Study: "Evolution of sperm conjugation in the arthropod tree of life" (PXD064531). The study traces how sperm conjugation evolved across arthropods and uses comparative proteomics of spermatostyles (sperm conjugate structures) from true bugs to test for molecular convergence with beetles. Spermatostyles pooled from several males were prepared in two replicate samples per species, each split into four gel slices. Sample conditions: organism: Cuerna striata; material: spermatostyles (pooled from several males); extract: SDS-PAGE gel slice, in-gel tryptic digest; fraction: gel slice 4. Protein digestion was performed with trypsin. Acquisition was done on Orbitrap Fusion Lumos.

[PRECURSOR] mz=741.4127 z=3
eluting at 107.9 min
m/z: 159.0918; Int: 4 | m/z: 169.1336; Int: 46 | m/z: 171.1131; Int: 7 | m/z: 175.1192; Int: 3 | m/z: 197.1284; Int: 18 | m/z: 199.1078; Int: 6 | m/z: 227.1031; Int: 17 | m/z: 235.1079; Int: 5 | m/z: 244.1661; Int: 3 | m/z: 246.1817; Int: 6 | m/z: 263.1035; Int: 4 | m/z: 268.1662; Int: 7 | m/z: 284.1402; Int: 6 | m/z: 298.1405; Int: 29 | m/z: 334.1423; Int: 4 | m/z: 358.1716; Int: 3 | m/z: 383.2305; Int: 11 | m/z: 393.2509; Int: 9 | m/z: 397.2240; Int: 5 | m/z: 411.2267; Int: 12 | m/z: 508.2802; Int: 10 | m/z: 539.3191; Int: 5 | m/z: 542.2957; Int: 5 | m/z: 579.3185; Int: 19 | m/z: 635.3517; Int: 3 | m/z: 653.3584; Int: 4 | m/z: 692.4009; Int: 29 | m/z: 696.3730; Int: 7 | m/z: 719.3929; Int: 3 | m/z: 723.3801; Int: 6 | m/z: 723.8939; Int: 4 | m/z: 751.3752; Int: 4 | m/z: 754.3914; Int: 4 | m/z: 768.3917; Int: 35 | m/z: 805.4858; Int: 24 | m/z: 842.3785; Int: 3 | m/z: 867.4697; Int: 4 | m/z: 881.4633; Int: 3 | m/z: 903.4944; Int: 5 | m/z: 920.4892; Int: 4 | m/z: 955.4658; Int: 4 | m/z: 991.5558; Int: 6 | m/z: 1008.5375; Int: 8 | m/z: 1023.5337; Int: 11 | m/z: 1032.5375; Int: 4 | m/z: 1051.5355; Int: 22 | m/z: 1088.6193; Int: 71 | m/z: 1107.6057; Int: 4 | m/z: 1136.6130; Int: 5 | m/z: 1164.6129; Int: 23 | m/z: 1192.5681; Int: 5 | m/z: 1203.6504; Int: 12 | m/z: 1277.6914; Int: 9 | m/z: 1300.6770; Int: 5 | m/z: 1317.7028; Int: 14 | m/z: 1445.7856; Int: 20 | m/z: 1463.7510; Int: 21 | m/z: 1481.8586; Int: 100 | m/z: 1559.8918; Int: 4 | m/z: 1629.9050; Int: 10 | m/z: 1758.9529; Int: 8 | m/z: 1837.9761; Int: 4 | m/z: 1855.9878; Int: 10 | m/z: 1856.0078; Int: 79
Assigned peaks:
m/z 1088.6193: y9
m/z 298.1405: internal-PEA
m/z 692.4009: y6
m/z 805.4858: y7
m/z 1445.7856: y12
m/z 579.3185: y5
m/z 197.1284: y3^2
m/z 1317.7028: y11
m/z 411.2267: internal-PEAL
m/z 1203.6504: y10
m/z 1855.9878: y16
m/z 1629.9050: y14
m/z 508.2802: y4
m/z 393.2509: y3
m/z 1758.9529: y15
m/z 696.3730: internal-PWLLAD
m/z 268.1662: b3
m/z 171.1131: b2
m/z 246.1817: y2
m/z 991.5558: y8
m/z 539.3191: internal-PEALK
m/z 1300.6770: y11-NH3
m/z 397.2240: internal-PWL
m/z 334.1423: internal-ADF
m/z 159.0918: W immonium
m/z 1837.9761: y16-H2O
m/z 358.1716: internal-KND
Best candidate: AVPVPEALKNDPWLLADFVK (confidence 0.99)
Monoisotopic mass: 2221.2147 Da; Error: +0.7 ppm; Intensity explained: 42%; Bond coverage: 16 of 19; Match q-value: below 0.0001; Stretches of unproven order: A1-V2, A7-L8, V19-K20